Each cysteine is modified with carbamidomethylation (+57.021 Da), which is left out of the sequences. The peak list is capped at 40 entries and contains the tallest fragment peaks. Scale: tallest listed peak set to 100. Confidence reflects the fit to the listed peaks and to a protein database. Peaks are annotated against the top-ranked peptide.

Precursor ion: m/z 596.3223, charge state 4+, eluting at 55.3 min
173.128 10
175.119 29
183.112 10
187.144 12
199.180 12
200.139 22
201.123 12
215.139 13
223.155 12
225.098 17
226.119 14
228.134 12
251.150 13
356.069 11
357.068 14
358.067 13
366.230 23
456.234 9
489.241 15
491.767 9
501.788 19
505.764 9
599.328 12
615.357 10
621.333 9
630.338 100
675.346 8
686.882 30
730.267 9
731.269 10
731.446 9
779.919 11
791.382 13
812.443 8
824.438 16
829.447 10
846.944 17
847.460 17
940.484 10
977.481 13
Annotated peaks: 173.128 internal VT-CO, 175.119 y1, 183.112 internal VT-H2O, 201.123 internal VT, 225.098 b2, 226.119 internal PGA, 366.230 y6++, 501.788 y9++, 505.764 b9++, 599.328 b5, 615.357 y5-NH3, 621.333 y12-H2O++, 630.338 y12++, 686.882 y13++, 731.446 y6, 779.919 y14++, 824.438 b8, 829.447 y7-NH3
Putative peptide: SHKFVPGAWLAGEGVDVTSLRR - 0.90
Monoisotopic mass: 2381.2604 Da
Precursor mass error: -0.1 ppm
Explained intensity: 56%
From protein: Perforin-1 (PRF1, P14222)
Protein's organism: Homo sapiens

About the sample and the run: The sample was prepared from Homo sapiens. Sample conditions: clinical group: rheumatoid arthritis; material: CD14+ monocytes; method: LC-MS/MS Q Exactive. The proteins underwent trypsin digestion. How were the ions fragmented? By HCD.